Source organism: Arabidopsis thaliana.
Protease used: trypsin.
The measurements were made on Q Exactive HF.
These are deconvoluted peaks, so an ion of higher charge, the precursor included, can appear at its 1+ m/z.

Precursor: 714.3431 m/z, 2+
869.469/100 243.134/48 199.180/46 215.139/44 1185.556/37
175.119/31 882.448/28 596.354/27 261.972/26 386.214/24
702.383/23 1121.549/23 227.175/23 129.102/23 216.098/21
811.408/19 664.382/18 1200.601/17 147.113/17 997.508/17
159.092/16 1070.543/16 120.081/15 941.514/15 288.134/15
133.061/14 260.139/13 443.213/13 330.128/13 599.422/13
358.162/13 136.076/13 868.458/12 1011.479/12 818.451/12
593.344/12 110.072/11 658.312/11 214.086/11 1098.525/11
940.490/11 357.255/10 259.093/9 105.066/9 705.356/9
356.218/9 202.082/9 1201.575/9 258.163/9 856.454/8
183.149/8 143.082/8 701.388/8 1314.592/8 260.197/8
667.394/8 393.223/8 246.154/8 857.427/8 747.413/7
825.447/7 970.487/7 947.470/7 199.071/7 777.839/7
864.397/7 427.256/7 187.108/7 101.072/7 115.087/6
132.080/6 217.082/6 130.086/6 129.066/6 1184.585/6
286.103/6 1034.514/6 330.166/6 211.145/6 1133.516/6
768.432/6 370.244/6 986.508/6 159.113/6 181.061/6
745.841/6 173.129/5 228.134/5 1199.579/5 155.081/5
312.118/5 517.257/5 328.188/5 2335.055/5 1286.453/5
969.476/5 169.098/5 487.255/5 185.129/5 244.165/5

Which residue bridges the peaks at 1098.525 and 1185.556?
Gap 87.031: serine (S), residue mass 87.032.

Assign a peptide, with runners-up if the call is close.
IESSEAM(ox)ASLFAR, 0.99

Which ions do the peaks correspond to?
m/z 120.08: imm. F
m/z 175.12: y1
m/z 215.14: a2
m/z 243.13: b2
m/z 246.15: y2
m/z 330.17: b3
m/z 393.22: y3
m/z 593.34: y5
m/z 664.38: y6
m/z 747.41: y7-CH4SO
m/z 811.41: y7
m/z 818.45: y8-CH4SO
m/z 882.45: y8
m/z 1011.48: y9
m/z 1098.53: y10
m/z 1185.56: y11
m/z 1314.59: y12

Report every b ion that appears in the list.
b2 and b3.